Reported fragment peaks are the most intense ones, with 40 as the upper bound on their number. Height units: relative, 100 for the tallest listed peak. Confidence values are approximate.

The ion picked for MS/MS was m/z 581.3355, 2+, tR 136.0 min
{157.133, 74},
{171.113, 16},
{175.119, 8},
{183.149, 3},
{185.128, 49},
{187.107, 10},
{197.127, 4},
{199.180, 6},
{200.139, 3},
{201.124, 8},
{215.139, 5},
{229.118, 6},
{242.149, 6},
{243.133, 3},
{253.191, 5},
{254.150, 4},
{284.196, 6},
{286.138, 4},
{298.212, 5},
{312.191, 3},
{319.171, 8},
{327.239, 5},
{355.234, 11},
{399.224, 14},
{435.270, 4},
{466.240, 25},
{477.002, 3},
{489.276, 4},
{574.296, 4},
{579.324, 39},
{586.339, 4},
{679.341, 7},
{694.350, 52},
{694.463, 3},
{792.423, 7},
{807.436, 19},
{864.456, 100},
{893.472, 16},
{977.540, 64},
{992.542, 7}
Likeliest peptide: AILGLDIFSGR, 99%
Modified residues: none | Calculated monoisotopic mass: 1160.6554 Da | Source protein: Superoxide dismutase [Fe] (sodB, O67470) | Protein positions: 130-140 | Measured neutral mass: 1160.656 Da | Peptide ends: one end was not made by the enzyme | Order not fixed by the main ion series: A1-I2, S9-G10
Peak annotations:
{157.133, 74} <a2>,
{171.113, 16} <int. LG>,
{175.119, 8} <y1>,
{183.149, 3} <?>,
{185.128, 49} <b2>,
{187.107, 10} <?>,
{197.127, 4} <?>,
{199.180, 6} <?>,
{200.139, 3} <?>,
{201.124, 8} <int. LD-CO>,
{215.139, 5} <?>,
{229.118, 6} <int. LD>,
{242.149, 6} <?>,
{243.133, 3} <?>,
{253.191, 5} <?>,
{254.150, 4} <?>,
{284.196, 6} <int. ILG>,
{286.138, 4} <int. GLD>,
{298.212, 5} <b3>,
{312.191, 3} <?>,
{319.171, 8} <y3>,
{327.239, 5} <a4>,
{355.234, 11} <b4>,
{399.224, 14} <int. LGLD>,
{435.270, 4} <?>,
{466.240, 25} <y4>,
{477.002, 3} <?>,
{489.276, 4} <y9++>,
{574.296, 4} <?>,
{579.324, 39} <y5>,
{586.339, 4} <?>,
{679.341, 7} <?>,
{694.350, 52} <y6>,
{694.463, 3} <?>,
{792.423, 7} <?>,
{807.436, 19} <y7>,
{864.456, 100} <y8>,
{893.472, 16} <?>,
{977.540, 64} <y9>,
{992.542, 7} <?>

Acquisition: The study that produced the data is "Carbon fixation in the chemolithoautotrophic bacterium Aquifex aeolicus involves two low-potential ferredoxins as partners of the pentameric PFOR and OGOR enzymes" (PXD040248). Sample species: Aquifex aeolicus. Conditions of this sample: strain: VF5; material: cells; medium: SME mineral medium with thiosulfate under H2/CO2; time: late exponential phase; extract: total protein extract (5% SDS), S-Trap digestion. Enzymatic digestion was performed using trypsin. Acquired on Q Exactive with HCD.